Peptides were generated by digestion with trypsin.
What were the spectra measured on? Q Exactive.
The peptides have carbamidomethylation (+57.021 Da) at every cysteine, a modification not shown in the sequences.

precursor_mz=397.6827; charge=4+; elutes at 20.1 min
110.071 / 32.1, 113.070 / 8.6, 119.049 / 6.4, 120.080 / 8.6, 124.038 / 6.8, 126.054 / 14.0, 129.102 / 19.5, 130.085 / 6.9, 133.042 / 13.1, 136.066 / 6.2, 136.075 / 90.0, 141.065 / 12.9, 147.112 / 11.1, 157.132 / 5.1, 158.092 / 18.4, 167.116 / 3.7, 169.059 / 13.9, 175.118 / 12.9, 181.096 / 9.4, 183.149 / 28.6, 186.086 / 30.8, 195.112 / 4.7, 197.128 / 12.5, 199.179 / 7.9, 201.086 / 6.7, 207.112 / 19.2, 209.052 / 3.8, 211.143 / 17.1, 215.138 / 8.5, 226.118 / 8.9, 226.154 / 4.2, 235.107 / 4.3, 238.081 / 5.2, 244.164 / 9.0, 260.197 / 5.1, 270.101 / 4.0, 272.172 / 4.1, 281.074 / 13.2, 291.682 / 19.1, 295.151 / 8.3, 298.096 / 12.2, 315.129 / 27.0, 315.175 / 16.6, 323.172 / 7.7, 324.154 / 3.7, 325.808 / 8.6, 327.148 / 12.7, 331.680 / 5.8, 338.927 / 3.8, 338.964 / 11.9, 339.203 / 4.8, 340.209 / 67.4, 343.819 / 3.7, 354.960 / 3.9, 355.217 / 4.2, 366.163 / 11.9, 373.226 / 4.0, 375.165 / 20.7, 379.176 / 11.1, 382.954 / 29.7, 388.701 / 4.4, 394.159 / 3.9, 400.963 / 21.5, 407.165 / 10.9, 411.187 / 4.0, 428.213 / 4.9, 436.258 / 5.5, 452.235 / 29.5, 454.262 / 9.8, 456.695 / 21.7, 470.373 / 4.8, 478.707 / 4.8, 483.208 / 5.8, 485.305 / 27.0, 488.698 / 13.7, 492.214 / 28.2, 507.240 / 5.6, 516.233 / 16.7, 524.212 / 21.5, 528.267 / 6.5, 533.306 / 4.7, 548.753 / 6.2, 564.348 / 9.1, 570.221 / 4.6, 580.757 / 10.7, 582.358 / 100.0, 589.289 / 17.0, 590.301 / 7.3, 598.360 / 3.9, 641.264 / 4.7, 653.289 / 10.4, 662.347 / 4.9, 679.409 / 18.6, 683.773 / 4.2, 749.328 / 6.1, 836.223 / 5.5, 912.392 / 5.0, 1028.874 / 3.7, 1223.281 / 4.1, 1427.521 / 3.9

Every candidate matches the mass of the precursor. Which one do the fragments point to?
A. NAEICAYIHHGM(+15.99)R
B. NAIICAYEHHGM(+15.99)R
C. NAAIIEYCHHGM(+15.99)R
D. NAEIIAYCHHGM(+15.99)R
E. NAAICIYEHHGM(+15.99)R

D fits best. Ion matches (b and y): 9 for A, 6 for B, 8 for C, 12 for D and 6 for E.

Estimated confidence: 99%
Fragment matches:
| m/z | ion |
|---|---|
| 110.071 | Imm-H |
| 133.042 | Imm-C(cam) |
| 136.075 | Imm-Y |
| 158.092 | a2 |
| 169.059 | b2-17 |
| 175.118 | y1 |
| 186.086 | b2 |
| 295.151 | y5-64^2 |
| 315.129 | b3 |
| 315.175 | y3-64 |
| 327.148 | y5^2 |
| 375.165 | y6-64^2 |
| 379.176 | y3 |
| 407.165 | y6^2 |
| 411.187 | b4-17 |
| 428.213 | b4 |
| 452.235 | y4-64 |
| 456.695 | y7-64^2 |
| 488.698 | y7^2 |
| 492.214 | y8-64^2 |
| 516.233 | y4 |
| 524.212 | y8^2 |
| 548.753 | y9-64^2 |
| 580.757 | y9^2 |
| 589.289 | y5-64 |
| 653.289 | y5 |
| 749.328 | y6-64 |
Probably mixed in: IPPPQLK/2 at m/z 396.75, with y1 147.112, b2 211.143, y2 260.197, y4 485.305, b5 533.306, y5 582.358, y6 679.409